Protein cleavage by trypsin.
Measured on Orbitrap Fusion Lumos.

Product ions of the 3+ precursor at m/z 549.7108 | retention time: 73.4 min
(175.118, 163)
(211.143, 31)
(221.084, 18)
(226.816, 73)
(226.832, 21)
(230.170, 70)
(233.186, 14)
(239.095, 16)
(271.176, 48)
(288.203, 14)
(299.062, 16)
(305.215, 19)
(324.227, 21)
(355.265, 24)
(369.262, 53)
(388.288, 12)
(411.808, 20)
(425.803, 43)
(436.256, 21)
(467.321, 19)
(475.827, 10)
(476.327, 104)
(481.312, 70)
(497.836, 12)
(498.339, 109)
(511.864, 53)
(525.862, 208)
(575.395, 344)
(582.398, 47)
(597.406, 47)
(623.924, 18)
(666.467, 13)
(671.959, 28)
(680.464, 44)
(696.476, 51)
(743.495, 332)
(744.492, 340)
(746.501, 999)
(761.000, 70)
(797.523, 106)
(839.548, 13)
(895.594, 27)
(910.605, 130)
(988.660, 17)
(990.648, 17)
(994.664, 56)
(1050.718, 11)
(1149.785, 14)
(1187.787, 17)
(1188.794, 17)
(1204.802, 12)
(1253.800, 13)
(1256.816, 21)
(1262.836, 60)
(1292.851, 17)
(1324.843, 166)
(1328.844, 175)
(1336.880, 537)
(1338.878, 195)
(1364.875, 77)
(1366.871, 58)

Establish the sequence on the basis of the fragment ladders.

The precursor at m/z 549.7108 with charge 3+ has a neutral mass of 1646.111 Da.

y fragments, read from the C-terminus, starting with one water and one proton (19.018):
y1 175.118: +156.100 = R
y2 288.203: +113.085 = L/I
y4 498.339: +210.136 = maybe L/I + P; order not shown
y5 597.406: +99.067 = V
y6 696.476: +99.070 = V
y7 797.523: +101.047 = T
y8 910.605: +113.082 = L/I
The whole peptide (MH+) lies 736.51 above the last y ion, matching K(+304.21) with the terminal +304.21

Starting from a proton (1.007), the b series reads from the N-terminus:
b ion 1050.718: +1049.711 = an unread stretch
b ion 1149.785: +99.067 = V

Sequence with mass gaps: [+304.2071]-K[+304.2071]LTVV[gap 210.136]LR. Read L as L or I.

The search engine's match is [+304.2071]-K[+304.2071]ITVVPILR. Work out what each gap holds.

PI weighs 210.137, for the gap of 210.136.
Whole peptide: calculated 1646.110 Da, measured 1646.111.

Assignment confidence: 99%
Fragment annotation: 175.118 [y1], 271.176 [y2-17], 288.203 [y2], 305.215 [tag ion], 324.227 [int(PIL)], 369.262 [b1^2+], 425.803 [b2^2+], 467.321 [b3-18^2+], 476.327 [b3^2+], 481.312 [y4-17], 498.339 [y4], 525.862 [b4^2+], 575.395 [b5^2+], 597.406 [y5], 623.924 [b6^2+], 680.464 [b7^2+], 696.476 [y6], 797.523 [y7], 910.605 [y8], 1050.718 [b4], 1149.785 [b5]